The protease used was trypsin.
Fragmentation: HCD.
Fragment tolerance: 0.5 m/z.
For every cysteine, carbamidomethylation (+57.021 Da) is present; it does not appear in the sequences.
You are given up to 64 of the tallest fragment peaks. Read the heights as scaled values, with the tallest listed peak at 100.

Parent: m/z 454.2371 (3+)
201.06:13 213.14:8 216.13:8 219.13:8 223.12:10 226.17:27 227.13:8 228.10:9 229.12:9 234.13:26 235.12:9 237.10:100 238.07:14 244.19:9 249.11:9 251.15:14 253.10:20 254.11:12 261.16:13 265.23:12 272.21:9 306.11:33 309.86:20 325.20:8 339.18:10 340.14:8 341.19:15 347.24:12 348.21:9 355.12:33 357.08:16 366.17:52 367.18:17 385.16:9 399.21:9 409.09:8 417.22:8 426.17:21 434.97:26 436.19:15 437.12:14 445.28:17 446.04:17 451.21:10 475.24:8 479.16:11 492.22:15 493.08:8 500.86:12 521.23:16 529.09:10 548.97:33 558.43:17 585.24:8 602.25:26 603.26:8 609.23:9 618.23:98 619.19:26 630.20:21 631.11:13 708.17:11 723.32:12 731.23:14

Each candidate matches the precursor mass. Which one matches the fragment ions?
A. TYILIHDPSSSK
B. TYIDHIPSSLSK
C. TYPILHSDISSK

Answer: B (TYIDHIPSSLSK). Ion matches (b and y): 8 for A, 14 for B and 6 for C.

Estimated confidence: probable, 90%
Assigned peaks: 234.13 -> y2, 237.10 -> a2, 309.86 -> y6^2, 347.24 -> y3, 366.17 -> y7^2, 434.97 -> y8^2, 492.22 -> y9^2, 521.23 -> y5, 548.97 -> y10^2, 618.23 -> y6, 619.19 -> y6+i, 630.20 -> b5